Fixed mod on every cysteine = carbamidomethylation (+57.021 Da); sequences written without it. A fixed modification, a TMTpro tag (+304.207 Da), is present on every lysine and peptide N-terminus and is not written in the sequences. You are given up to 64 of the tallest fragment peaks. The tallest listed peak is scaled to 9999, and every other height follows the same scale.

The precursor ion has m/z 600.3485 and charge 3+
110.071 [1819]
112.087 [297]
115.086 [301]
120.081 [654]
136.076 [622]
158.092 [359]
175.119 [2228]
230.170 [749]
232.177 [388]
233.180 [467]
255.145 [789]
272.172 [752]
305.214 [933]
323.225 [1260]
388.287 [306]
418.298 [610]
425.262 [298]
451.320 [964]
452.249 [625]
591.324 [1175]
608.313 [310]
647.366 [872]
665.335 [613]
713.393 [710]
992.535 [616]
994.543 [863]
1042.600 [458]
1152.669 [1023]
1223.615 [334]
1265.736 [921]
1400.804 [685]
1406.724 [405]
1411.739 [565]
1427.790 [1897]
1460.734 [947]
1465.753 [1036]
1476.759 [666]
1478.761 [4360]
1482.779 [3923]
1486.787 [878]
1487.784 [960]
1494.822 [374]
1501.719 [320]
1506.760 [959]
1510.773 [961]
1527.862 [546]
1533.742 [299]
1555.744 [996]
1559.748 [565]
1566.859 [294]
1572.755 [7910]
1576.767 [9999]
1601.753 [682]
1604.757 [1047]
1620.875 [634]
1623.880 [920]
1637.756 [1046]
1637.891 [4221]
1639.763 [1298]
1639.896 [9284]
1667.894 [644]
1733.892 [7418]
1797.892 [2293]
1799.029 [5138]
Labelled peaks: 175.12 y1, 272.17 y2, 591.32 y5, 1152.67 y7, 418.30 b1, 647.37 b3, 1265.74 b6, 1527.86 b8, 158.09 y1-17, 255.15 y2-17, 1799.03 p, 112.09 imm(R-17), 136.08 imm(Y), 305.21 cleaved tag
Proposed sequence: LNDKEGYVPR - 0.90
Matched intensity: 17%; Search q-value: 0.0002; Protein: Tumor protein p53 binding protein, 2 (Tp53bp2, A0A8I6AMB5); Residues: 1105-1114; Species: Rattus norvegicus; Precursor neutral mass: 1798.024 Da; Residues the ladder does not order: N2-D3, K4-E5, Y7-V8

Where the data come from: organism=Rattus norvegicus. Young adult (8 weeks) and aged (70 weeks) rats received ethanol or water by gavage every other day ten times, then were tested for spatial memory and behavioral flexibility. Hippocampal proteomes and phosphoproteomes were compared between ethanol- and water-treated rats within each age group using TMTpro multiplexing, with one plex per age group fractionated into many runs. Experimental condition: material: hippocampus; time: aged (70 weeks old at start); tmt mix: ethanol gavage and water gavage rats; fraction: 17. Proteolytic enzyme: trypsin. Acquisition instrument: Q Exactive HF.